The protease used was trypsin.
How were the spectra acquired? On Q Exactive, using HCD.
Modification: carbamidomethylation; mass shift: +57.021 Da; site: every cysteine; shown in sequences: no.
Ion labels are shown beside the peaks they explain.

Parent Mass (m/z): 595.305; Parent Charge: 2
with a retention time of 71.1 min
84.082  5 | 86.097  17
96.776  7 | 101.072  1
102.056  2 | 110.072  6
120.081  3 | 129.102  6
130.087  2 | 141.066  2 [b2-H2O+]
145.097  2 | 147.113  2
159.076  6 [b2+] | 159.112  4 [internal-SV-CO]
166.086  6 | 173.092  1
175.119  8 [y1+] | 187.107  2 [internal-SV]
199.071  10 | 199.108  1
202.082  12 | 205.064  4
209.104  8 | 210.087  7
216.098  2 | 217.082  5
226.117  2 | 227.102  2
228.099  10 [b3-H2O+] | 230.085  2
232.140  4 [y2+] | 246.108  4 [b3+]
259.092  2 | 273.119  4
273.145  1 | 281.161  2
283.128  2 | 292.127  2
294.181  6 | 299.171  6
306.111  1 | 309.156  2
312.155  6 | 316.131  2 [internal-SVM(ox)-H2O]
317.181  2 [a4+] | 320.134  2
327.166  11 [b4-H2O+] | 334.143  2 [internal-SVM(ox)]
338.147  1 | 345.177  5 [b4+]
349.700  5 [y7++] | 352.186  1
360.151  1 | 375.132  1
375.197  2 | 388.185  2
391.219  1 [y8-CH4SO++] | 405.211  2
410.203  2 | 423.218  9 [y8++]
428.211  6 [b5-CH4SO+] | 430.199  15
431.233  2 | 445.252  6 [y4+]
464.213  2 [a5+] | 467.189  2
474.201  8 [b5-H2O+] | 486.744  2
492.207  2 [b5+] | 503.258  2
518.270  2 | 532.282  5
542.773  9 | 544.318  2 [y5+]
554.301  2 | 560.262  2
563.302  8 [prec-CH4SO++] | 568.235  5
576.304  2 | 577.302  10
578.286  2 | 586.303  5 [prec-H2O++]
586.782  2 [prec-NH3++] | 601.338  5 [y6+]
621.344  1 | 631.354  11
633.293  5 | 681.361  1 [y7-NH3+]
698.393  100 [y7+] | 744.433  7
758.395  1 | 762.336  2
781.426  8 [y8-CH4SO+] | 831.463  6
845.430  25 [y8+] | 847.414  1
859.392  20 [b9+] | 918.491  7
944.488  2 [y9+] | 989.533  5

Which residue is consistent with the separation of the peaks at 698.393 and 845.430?
The step is 147.037; methionine (M) with oxidation has residue mass 147.035 and matches it.

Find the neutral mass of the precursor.
The calculation (m/z − 1.00728) × 2 returns 1188.595 Da.

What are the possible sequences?
- GTSVM(ox)PGVNVGR (confidence 99%)

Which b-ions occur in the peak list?
b2, b3, b4, b5 and b9.